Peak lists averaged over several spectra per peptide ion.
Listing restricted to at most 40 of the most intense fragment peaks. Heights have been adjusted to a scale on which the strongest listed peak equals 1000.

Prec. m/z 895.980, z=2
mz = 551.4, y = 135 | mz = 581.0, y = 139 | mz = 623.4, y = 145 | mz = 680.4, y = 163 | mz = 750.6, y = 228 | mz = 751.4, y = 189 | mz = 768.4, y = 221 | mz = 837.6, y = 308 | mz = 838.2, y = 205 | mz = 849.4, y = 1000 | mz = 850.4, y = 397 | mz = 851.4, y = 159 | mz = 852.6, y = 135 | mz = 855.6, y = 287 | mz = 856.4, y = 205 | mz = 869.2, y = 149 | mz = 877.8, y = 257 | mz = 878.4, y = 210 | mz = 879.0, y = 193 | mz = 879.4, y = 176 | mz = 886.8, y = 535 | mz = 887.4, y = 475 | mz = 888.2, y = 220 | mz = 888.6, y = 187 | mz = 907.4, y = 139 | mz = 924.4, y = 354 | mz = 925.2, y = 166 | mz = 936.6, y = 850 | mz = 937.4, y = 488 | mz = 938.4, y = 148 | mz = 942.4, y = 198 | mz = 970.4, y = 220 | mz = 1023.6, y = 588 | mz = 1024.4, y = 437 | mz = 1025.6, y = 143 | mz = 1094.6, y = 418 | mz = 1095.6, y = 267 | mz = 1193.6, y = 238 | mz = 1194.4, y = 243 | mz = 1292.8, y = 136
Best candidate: QASVIVVASSPETFDLK (prob. 90%)
Elemental formula: C80H131N19O27
Matched intensity: 61%
Bonds covered: 7 of 16
Stretches of unproven order: Q1-I5, P11-E12, T13-K17
Interpreted peaks:
| m/z | ion |
|---|---|
| 623.4 | y5 |
| 849.4 | y7 |
| 936.6 | y8 |
| 1023.6 | y9 |
| 1094.6 | y10 |
| 1193.6 | y11 |
| 1292.8 | y12 |
| 768.4 | b8 |
| 855.6 | b9 |
| 942.4 | b10 |
| 680.4 | b7-17 |
| 750.6 | b8-18 |
| 837.6 | b9-18 |
| 886.8 | prec-18^2 |
| 850.4 | y7 13C |
| 937.4 | y8 13C |
| 1024.4 | y9 13C |
| 1095.6 | y10 13C |

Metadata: The origin of the sample is Danio rerio. These are CID spectra. Fragment tolerance: 0.5 m/z.